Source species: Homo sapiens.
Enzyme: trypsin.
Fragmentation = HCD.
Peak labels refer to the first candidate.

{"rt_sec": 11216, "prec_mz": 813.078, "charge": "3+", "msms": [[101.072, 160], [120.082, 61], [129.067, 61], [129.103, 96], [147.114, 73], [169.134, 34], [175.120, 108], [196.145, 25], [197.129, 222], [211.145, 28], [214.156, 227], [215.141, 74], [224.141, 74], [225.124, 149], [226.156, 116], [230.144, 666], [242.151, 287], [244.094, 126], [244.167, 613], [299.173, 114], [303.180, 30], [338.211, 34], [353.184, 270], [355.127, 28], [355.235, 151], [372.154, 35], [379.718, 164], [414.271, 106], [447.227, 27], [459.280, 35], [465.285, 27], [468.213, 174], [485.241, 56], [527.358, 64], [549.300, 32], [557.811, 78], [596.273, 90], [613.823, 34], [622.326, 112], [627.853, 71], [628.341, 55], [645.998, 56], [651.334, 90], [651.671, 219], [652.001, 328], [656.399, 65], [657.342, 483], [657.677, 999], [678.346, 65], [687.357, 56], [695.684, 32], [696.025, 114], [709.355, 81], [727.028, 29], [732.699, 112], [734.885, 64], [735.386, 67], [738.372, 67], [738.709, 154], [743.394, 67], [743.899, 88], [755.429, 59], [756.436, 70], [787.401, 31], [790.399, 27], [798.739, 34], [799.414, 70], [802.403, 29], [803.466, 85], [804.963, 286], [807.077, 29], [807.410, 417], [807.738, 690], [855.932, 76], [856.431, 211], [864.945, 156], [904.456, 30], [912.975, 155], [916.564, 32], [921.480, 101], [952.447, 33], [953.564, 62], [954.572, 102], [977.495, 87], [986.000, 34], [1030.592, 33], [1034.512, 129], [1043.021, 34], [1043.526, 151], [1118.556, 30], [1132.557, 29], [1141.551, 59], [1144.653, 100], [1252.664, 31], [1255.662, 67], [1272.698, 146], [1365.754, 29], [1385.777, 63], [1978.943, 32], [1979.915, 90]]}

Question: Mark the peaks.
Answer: 175.120 (y1 +R), 303.180 (y2 +Q), 459.280 (y3 +R), 230.144 (y3++), 379.718 (y6++ +ALD), 557.811 (y9++ +RAE), 622.326 (y10++ +E), 743.394 (y12++ +LE), 864.945 (y14++ +NE), 921.480 (y15++ +L), 1043.021 (y17++ +DQ), 695.684 (y17+++), 738.372 (y18+++ +Q), 225.124 (b2 +[Gln->pyro-Glu]-QI), 353.184 (b3 +Q), 468.213 (b4 +D), 596.273 (b5 +Q), 709.355 (b6 +L), 952.447 (b8 +NE), 1978.943 (b17), 549.300 (y9-NH3++), 613.823 (y10-NH3++), 678.346 (y11-NH3++), 734.885 (y12-NH3++), 799.414 (y13-NH3++), 855.932 (y14-H2O++), 856.431 (y14-NH3++), 912.975 (y15-NH3++), 1034.512 (y17-NH3++), 197.129 (a2), 807.077 (prec-H2O+++), 807.410 (prec-NH3+++), 372.154 (internal QDQ), 485.241 (internal IQDQ), 101.072 (Q immonium), 735.386 (y12-NH3++ iso1), 738.709 (y18+++ iso1), 743.899 (y12++ iso1), 807.738 (prec-NH3+++ iso1)

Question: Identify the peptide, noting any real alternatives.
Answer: [Gln->pyro-Glu]-QIQDQLNELEERAEALDRQR 99%